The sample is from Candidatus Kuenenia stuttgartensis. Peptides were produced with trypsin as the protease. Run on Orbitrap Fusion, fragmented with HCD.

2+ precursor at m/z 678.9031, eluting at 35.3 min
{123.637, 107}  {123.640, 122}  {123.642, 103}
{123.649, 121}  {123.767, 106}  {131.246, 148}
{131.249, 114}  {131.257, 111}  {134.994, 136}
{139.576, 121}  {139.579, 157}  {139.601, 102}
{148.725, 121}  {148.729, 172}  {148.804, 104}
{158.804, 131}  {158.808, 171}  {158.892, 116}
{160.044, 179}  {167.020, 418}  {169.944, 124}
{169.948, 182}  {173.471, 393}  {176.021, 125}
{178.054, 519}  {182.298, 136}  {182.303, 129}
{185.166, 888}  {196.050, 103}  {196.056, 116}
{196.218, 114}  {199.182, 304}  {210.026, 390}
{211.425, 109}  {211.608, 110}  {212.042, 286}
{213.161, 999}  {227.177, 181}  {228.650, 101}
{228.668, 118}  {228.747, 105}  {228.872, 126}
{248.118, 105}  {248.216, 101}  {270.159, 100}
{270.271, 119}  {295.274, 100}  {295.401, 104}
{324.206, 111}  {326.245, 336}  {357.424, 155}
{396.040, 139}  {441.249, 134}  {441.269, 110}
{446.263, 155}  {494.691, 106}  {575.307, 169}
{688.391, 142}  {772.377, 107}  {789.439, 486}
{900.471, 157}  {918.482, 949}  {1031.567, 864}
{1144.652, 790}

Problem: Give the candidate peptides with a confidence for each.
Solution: LVILETLEDALK [99%]

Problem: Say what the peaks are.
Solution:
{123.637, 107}[n/a]  {123.640, 122}[n/a]  {123.642, 103}[n/a]
{123.649, 121}[n/a]  {123.767, 106}[n/a]  {131.246, 148}[n/a]
{131.249, 114}[n/a]  {131.257, 111}[n/a]  {134.994, 136}[n/a]
{139.576, 121}[n/a]  {139.579, 157}[n/a]  {139.601, 102}[n/a]
{148.725, 121}[n/a]  {148.729, 172}[n/a]  {148.804, 104}[n/a]
{158.804, 131}[n/a]  {158.808, 171}[n/a]  {158.892, 116}[n/a]
{160.044, 179}[n/a]  {167.020, 418}[n/a]  {169.944, 124}[n/a]
{169.948, 182}[n/a]  {173.471, 393}[n/a]  {176.021, 125}[n/a]
{178.054, 519}[n/a]  {182.298, 136}[n/a]  {182.303, 129}[n/a]
{185.166, 888}[a2+]  {196.050, 103}[n/a]  {196.056, 116}[n/a]
{196.218, 114}[n/a]  {199.182, 304}[int IL-CO]  {210.026, 390}[n/a]
{211.425, 109}[n/a]  {211.608, 110}[n/a]  {212.042, 286}[n/a]
{213.161, 999}[b2+]  {227.177, 181}[int IL]  {228.650, 101}[n/a]
{228.668, 118}[n/a]  {228.747, 105}[n/a]  {228.872, 126}[n/a]
{248.118, 105}[n/a]  {248.216, 101}[n/a]  {270.159, 100}[n/a]
{270.271, 119}[n/a]  {295.274, 100}[n/a]  {295.401, 104}[n/a]
{324.206, 111}[n/a]  {326.245, 336}[b3+]  {357.424, 155}[n/a]
{396.040, 139}[n/a]  {441.249, 134}[n/a]  {441.269, 110}[n/a]
{446.263, 155}[y4+]  {494.691, 106}[n/a]  {575.307, 169}[y5+]
{688.391, 142}[y6+]  {772.377, 107}[n/a]  {789.439, 486}[y7+]
{900.471, 157}[y8-H2O+]  {918.482, 949}[y8+]  {1031.567, 864}[y9+]
{1144.652, 790}[y10+]

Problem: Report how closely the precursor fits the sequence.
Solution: Error in ppm: +0.3 (calculated m/z 678.9029).

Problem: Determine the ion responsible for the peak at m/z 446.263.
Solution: The signal at m/z 446.263 corresponds to y4+, namely the last 4 residues (DALK), charge 1+.